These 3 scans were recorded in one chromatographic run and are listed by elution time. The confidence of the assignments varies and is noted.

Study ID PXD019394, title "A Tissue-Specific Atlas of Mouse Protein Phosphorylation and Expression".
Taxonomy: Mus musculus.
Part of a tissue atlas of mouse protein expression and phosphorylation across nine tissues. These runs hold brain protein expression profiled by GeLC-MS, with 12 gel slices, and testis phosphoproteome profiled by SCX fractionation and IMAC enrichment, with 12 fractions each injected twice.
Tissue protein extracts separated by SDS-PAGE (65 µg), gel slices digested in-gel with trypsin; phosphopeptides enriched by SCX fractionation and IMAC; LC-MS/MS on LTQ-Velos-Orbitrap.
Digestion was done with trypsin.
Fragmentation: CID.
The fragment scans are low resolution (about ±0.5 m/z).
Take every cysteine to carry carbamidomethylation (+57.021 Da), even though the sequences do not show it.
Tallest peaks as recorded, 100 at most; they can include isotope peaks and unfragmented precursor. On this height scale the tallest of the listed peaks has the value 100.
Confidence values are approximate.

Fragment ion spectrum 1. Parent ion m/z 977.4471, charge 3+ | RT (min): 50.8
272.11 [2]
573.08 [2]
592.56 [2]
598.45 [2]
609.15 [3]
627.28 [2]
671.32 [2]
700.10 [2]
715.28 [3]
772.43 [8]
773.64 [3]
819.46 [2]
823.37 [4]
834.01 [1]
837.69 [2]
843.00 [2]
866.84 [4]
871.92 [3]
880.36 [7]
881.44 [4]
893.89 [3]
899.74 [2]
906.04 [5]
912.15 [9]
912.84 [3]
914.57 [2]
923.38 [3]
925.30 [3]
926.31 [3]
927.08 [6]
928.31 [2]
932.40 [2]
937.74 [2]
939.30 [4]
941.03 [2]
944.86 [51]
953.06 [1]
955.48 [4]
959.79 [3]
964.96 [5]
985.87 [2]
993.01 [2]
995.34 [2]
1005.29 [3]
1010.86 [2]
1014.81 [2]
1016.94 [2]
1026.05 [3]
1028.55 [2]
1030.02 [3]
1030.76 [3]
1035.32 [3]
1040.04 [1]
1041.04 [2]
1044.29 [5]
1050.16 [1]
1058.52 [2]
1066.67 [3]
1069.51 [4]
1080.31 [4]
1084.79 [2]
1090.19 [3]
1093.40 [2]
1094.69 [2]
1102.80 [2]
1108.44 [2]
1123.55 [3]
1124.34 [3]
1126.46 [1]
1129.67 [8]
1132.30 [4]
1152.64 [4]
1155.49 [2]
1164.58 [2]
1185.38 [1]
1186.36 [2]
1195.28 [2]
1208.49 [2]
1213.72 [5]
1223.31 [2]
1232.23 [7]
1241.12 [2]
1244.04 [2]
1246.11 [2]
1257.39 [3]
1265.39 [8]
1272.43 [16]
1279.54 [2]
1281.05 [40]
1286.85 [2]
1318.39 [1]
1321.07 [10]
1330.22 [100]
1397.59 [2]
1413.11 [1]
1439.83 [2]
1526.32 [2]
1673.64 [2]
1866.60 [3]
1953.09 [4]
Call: SFS[+79.9663]PKS[+79.9663]PLELGEKLS[+79.9663]PLPGGPGAGDPR
Estimated probability: 65%
Runners-up: S[+79.9663]FSPKS[+79.9663]PLELGEKLS[+79.9663]PLPGGPGAGDPR 30%
These differ only in where the modification sits.
Ions assigned for the first candidate: y10 (880.36), y22 2+ (1152.64), y24 2+ (1265.39), b24 2+ (1272.43), b25 2+ (1330.22), b5-H2O (609.15), b9-H3PO4 (1035.32), b15-H3PO4 2+ (871.92), b15-H2O 2+ (912.15), b23-H3PO4 2+ (1195.28), b25-H3PO4 2+ (1281.05), b25-H2O 2+ (1321.07), prec-H3PO4 3+ (944.86), y10 M+1 (881.44)

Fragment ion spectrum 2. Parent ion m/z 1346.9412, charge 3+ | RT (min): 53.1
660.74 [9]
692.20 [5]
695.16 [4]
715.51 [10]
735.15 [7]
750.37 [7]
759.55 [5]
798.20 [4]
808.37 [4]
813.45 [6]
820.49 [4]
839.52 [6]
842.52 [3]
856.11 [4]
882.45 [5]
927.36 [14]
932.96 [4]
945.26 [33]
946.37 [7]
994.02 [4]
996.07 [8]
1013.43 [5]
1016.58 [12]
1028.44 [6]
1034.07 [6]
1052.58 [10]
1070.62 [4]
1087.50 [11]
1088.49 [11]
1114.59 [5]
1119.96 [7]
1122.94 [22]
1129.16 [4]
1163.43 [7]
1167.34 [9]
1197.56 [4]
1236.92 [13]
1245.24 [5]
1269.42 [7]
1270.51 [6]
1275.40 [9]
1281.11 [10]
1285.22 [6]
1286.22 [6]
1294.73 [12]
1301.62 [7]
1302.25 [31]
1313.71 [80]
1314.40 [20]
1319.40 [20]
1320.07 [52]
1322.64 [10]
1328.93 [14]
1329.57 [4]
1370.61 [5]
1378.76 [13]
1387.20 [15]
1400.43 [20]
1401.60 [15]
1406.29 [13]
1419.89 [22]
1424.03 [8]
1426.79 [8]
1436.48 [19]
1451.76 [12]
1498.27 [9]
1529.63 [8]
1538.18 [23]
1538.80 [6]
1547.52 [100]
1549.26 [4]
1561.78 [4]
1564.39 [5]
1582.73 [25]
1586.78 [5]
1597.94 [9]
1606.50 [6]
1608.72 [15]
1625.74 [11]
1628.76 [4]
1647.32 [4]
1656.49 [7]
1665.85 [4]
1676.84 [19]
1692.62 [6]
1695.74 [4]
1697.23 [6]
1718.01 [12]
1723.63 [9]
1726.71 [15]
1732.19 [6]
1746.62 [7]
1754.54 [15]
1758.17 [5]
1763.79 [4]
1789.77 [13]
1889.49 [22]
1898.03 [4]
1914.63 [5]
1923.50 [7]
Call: HSSFADTGAAPSALSPES[+79.9663]PVLATSPEPWGPSLSAS[+79.9663]PESR isolated at M+1
Estimated probability: 75%
Runners-up: HSSFADTGAAPSALSPES[+79.9663]PVLATSPEPWGPSLS[+79.9663]ASPESR isolated at M+1 10%; HSSFADTGAAPSALSPES[+79.9663]PVLATSPEPWGPSLSASPES[+79.9663]R isolated at M+1 10%
These differ only in where the modification sits.
Ions assigned for the first candidate: y7 (813.45), y9 (1013.43), y11 (1167.34), y15 (1676.84), y16 (1763.79), y21 2+ (1122.94), y24 2+ (1320.07), y26 2+ (1419.89), y29 2+ (1547.52), y30 2+ (1582.73), y33 2+ (1697.23), b10 (945.26), b14 (1313.71), b15 (1400.43), b22 2+ (1087.50), b26 2+ (1294.73), b28 2+ (1436.48), y7-H3PO4 (715.51), y16-H3PO4 (1665.85), y26-H3PO4 2+ (1370.61), y27-H3PO4 2+ (1406.29), y29-H3PO4 2+ (1498.27), y29-H2O 2+ (1538.18), y32-H3PO4 2+ (1597.94), b10-H2O (927.36), b17-H2O (1608.72), b18-H3PO4 (1695.74), b28-H3PO4 2+ (1387.20), b32-H3PO4 2+ (1564.39), b35-H3PO4 2+ (1726.71), b15 M+1 (1401.60)

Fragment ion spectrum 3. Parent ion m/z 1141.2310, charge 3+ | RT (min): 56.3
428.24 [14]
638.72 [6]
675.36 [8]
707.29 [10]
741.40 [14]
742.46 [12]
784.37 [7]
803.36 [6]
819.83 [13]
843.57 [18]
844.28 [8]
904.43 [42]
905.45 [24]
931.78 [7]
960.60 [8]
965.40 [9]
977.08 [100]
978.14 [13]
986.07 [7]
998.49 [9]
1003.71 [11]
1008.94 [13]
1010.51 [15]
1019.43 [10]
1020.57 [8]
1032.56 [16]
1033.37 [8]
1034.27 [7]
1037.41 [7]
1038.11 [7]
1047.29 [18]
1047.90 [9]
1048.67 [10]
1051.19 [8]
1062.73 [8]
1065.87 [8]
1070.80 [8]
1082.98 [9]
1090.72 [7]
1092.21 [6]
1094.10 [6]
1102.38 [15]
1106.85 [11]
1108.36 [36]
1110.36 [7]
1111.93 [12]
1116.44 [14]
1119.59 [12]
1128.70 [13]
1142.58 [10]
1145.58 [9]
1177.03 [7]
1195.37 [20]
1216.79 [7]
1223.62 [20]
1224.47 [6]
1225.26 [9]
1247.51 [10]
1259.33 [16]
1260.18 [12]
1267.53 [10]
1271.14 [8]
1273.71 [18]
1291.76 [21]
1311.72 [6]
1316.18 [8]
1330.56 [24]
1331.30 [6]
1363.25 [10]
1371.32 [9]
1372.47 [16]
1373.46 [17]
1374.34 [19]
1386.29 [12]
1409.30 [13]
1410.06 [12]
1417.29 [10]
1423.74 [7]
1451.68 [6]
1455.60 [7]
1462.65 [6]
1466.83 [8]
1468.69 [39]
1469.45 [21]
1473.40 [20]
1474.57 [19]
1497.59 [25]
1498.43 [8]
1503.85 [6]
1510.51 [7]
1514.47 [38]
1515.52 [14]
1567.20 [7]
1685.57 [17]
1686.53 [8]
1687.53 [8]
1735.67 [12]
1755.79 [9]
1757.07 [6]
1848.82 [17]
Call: LLS[+79.9663]PIASNRLPPEPGLPDSYGFDYPTDVGPR isolated at M+1
Estimated probability: 85%
Runners-up: LLS[+79.9663]PIASN[+0.9840]RLPPEPGLPDSYGFDYPTDVGPR 15%
Either deamidation, or the instrument picked a heavier isotope.
Ions assigned for the first candidate: y4 (428.24), y7 (741.40), y8 (904.43), y9 (1019.43), y11 (1223.62), y13 (1473.40), y15 (1685.57), y15 2+ (843.57), y18 2+ (977.08), y22 2+ (1195.37), y24 2+ (1330.56), y26 2+ (1409.30), y28 2+ (1514.47), b6 (675.36), b9 (1032.56), b10 (1145.58), b13 (1468.69), b23 2+ (1259.33), y13-H2O (1455.60), b13-NH3 (1451.68), b19-H2O 2+ (1008.94), b24-H3PO4 2+ (1291.76), a12 (1311.72), b27 2+ or b28-H3PO4 2+ (1497.59), prec-H3PO4 3+ (1108.36), y8 M+1 (905.45), b9 M+1 (1033.37), y11 M+1 (1224.47), y13 M+1 (1474.57), y15 M+1 (1686.53)